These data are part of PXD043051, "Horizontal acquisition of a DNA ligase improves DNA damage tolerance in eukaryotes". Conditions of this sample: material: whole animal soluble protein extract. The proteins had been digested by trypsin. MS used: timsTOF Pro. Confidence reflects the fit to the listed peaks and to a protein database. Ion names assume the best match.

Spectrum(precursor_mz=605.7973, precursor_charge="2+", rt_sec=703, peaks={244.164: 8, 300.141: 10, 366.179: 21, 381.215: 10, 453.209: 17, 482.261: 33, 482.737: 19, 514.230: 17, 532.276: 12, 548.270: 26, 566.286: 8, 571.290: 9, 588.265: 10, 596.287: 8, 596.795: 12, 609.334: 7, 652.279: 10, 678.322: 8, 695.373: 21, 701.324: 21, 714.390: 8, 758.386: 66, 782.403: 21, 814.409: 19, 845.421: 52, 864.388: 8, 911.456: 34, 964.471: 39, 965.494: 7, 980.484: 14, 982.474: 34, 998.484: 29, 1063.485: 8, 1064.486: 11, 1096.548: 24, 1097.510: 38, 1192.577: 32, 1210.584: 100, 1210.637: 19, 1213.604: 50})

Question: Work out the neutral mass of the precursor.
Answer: 1209.580 Da, which is the difference m/z − 1.00728 multiplied by 2.

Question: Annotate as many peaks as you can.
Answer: y_2 +PK = 244.16, y_7 = 758.39, y_8 +S = 845.42, y_9 +H = 982.47, y_10 +D = 1097.51, b_3 +IDH = 366.18, b_4 +S = 453.21, b_6 +PQ = 678.32, b_10 = 1064.49, y_9-H2O = 964.47, y_9-H2O++ = 482.74, parent-H2O++ = 596.80, parent = 1210.58

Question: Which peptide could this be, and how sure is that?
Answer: IDHSPQAMSPK [99%]

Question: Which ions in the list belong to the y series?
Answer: y2, y7, y8, y9 and y10.

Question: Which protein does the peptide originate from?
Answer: protein O-GlcNAcase (EDS130_LOCUS20805, A0A814DF48, Adineta ricciae), residues 339 to 349; the same sequence is also encoded elsewhere (other genes: 1).

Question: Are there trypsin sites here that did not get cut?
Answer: There are none.

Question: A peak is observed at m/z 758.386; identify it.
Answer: Identity of m/z 758.386: y_7 - the last 7 residues (PQAMSPK), charge 1+.